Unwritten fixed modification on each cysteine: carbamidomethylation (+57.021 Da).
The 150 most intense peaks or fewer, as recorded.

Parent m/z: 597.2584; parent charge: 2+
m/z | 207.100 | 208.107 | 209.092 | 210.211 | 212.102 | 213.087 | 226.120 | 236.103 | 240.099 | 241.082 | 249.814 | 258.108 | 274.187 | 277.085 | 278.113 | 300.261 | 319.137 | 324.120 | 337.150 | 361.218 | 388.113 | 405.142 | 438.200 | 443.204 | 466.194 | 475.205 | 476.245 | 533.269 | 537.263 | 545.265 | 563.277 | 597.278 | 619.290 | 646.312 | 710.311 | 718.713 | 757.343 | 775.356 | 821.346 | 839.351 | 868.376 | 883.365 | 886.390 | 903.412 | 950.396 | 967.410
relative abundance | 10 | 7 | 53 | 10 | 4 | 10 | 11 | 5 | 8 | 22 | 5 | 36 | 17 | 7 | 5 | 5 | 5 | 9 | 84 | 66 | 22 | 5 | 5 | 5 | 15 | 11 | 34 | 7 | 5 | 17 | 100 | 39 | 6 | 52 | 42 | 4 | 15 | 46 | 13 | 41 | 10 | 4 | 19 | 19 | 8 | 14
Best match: EPQEM[Oxidation]SDSVR (prob. 0.99)
Mods: oxidation on M5 | Chemical formula: C46H76N14O21S | Calculated monoisotopic mass: 1192.5030 Da | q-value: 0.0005 | Protein: NAD(P)H-quinone oxidoreductase subunit 2 (ndhB, Q8KX56) | Neutral mass: 1192.502 Da | Order taken from the database: E1-P2, V9-R10
Annotation:
209.09 → b_2-H2O
226.12 → int. PQ
240.10 → int. QE-H2O
258.11 → int. QE
274.19 → y_2
277.09 → int. EM[Oxidation]
337.15 → b_3-H2O
361.22 → y_3
405.14 → int. QEM[Oxidation]
466.19 → b_4-H2O
475.21 → y_8-H2O++
476.25 → y_4
545.27 → y_5-H2O
563.28 → y_5
646.31 → y_6-CH4SO
710.31 → y_6
775.36 → y_7-CH4SO
821.35 → y_7-H2O
839.35 → y_7
903.41 → y_8-CH4SO
967.41 → y_8

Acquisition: Species in the dataset: Synechococcus sp. and Picosynechococcus sp. PCC 7002. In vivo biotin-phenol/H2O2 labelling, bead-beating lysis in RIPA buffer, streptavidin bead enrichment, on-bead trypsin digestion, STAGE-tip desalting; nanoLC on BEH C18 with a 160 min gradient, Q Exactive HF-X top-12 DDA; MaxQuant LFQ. Protease: trypsin. Instrument: Q Exactive HF-X. The peak lists were processed by MaxQuant, which moves fragments of known charge to their 1+ m/z.